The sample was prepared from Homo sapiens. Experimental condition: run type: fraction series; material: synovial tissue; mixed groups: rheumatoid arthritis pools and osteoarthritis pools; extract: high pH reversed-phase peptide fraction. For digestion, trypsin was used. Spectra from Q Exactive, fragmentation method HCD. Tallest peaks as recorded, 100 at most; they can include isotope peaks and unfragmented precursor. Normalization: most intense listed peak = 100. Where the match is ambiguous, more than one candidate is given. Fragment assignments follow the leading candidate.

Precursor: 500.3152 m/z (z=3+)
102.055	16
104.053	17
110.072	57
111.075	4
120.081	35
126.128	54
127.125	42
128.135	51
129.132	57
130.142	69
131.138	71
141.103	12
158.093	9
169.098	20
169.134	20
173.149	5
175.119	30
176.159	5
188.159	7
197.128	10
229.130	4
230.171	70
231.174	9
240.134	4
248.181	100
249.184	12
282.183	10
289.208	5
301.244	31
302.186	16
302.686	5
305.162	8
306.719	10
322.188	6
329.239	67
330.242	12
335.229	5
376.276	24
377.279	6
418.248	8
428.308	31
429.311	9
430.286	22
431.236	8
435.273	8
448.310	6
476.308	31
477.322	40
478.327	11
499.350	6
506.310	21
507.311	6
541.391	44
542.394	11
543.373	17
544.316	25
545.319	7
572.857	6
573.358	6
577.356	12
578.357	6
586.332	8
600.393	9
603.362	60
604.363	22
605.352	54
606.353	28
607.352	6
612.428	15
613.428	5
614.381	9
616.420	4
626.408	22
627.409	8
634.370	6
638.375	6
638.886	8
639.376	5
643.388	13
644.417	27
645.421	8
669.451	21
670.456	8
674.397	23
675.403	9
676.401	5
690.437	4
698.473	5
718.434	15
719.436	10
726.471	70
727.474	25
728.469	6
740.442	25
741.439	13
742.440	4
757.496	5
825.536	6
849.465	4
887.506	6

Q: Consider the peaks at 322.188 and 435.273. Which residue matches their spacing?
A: The interval measures 113.085 and matches leucine or isoleucine (L/I), residue mass 113.084.

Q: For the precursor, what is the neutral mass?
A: Subtract 1.00728 from the m/z and multiply the result by 3: 1497.924 Da.

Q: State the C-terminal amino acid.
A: Arginine, symbol R.

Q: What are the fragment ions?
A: imm(F) at 120.081; tag reporter at 126.128; tag reporter at 127.125; tag reporter at 128.135; tag reporter at 129.132; tag reporter at 130.142; tag reporter at 131.138; y1-NH3 at 158.093; y1 at 175.119; intact tag at 230.171; intact tag M+1 at 231.174; int(APA) at 240.134; int(PAL) at 282.183; a1 at 301.244; y5^2 at 302.186; y5^2 M+1 at 302.686; y2-NH3 at 305.162; y2 at 322.188; b1 at 329.239; b1 M+1 at 330.242; y3-NH3 at 418.248; b2 at 428.308; b2 M+1 at 429.311; y3 at 435.273; y4 at 506.310; y4 M+1 at 507.311; b3 at 541.391; b3 M+1 at 542.394; y5-NH3 at 586.332; y5 at 603.362; y5 M+1 at 604.363; b4 at 612.428; b4 M+1 at 613.428; b5 at 669.451; b5 M+1 at 670.456; y6 at 674.397; y6 M+1 at 675.403; y6 M+2 at 676.401; a6 at 698.473; b6 at 726.471; b6 M+1 at 727.474; b7 at 825.536; y9 at 887.506

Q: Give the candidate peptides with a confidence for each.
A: [TMT6plex]-VVLAGGVAPALFR
Confidence in the match: secure
Other contenders: none

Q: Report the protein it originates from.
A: Fermitin family homolog 3 (FERMT3, Q86UX7), residues 167 to 179.

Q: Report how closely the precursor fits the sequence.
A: +0.2 ppm, based on a calculated m/z of 500.3151.

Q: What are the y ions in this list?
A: y1, y2, y3, y4, y5, y6 and y9.